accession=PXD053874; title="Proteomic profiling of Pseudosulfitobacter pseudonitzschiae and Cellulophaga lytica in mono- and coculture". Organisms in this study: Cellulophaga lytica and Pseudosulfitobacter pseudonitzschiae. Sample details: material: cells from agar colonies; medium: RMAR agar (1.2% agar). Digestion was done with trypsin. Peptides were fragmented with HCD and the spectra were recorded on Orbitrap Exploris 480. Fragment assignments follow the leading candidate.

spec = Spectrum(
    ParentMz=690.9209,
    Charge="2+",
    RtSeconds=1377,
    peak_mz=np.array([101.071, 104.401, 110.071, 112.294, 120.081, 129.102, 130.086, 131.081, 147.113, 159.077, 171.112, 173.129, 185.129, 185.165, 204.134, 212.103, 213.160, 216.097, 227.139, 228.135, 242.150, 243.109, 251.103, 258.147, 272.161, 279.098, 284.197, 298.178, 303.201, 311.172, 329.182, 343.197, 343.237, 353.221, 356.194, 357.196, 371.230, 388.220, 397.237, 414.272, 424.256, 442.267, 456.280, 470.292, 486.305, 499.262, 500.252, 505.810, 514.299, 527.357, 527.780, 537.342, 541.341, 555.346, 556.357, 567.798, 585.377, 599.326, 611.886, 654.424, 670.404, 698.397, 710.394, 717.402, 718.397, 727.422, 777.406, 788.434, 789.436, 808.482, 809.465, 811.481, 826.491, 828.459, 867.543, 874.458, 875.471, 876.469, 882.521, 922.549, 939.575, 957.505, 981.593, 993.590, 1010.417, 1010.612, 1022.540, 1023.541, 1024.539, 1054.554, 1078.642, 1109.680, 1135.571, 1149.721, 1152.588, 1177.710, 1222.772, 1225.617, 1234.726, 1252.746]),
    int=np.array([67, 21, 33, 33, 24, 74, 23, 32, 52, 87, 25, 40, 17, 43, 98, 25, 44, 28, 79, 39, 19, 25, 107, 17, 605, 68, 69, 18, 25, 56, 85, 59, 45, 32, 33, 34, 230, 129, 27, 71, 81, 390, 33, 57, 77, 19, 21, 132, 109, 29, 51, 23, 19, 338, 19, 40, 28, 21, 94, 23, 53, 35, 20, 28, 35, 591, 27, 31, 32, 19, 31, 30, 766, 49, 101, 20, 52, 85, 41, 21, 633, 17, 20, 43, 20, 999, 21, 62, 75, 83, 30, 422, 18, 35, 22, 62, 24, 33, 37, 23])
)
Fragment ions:
147.113	y1
204.134	y2
303.201	y3
514.299	y5
670.404	y6
727.422	y7
826.491	y8
939.575	y9
470.292	y9++
1010.612	y10
505.810	y10++
1109.680	y11
1222.772	y12
611.886	y12++
159.077	b2
272.161	b3
371.230	b4
442.267	b5
555.346	b6
654.424	b7
867.543	b9
1078.642	b11
1177.710	b12
1234.726	b13
129.102	y1-H2O
130.086	y1-NH3
710.394	y7-NH3
809.465	y8-NH3
922.549	y9-NH3
993.590	y10-NH3
353.221	b4-H2O
424.256	b5-H2O
537.342	b6-H2O
131.081	a2
343.237	a4
414.272	a5
527.357	a6
171.112	int VA
185.129	int AI
185.165	int IV-CO
212.103	int PN
213.160	int IV
284.197	int AIV
311.172	int PNV
Peptide: SAIVAIVGRPNVGK
Confidence: 99%
Mass error: +1.7 ppm; Share of listed intensity explained: 75%; Bond coverage: 11 of 13; Protein: GTPase Der (der, F0RBS3); Location: 2-15; Organism: Cellulophaga lytica; Precursor neutral mass: 1379.827 Da; Order not shown by the fragments: S1-A2, P10-N11